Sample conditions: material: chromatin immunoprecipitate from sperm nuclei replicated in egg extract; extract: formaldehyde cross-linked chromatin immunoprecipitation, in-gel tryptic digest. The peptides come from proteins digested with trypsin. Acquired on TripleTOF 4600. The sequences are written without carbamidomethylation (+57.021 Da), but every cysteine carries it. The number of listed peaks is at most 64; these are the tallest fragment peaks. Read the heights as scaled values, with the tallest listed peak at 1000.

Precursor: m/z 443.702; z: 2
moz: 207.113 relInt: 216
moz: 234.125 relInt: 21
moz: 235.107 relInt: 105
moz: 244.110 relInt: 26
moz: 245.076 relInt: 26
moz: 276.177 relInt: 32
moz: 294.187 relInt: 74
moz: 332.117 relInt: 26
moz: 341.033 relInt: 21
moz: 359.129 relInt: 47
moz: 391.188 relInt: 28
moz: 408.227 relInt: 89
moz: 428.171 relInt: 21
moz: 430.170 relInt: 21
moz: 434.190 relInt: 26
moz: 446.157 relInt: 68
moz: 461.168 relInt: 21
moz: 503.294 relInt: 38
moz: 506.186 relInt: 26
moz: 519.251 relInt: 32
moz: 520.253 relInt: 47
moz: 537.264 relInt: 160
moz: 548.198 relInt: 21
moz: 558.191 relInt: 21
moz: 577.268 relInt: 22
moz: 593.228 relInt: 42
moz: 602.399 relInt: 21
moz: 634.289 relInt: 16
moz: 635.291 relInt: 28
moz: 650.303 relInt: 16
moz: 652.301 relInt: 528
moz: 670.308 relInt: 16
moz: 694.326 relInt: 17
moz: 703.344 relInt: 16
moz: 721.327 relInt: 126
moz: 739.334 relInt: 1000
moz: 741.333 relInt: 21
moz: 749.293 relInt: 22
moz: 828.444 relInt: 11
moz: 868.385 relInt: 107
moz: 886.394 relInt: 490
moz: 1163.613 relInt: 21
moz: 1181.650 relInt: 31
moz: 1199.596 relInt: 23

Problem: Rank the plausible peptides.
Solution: FSDENFK
How sure: 0.99

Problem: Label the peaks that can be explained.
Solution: 739.334 = y6; 652.301 = y5; 207.113 = a2; 537.264 = y4; 721.327 = y6-H2O; 235.107 = b2; 408.227 = y3; 294.187 = y2; 446.157 = internal-SDEN; 520.253 = y4-NH3; 593.228 = b5; 519.251 = y4-H2O; 461.168 = b4-H2O; 634.289 = y5-H2O

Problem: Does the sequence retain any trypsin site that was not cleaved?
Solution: No missed cleavages.

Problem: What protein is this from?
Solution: Peptidyl-prolyl cis-trans isomerase (ppib.S, Q5XGR3), residues 123 to 129.

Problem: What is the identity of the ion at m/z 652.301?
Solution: It is y5 at m/z 652.301: the last 5 residues (DENFK), charge 1+.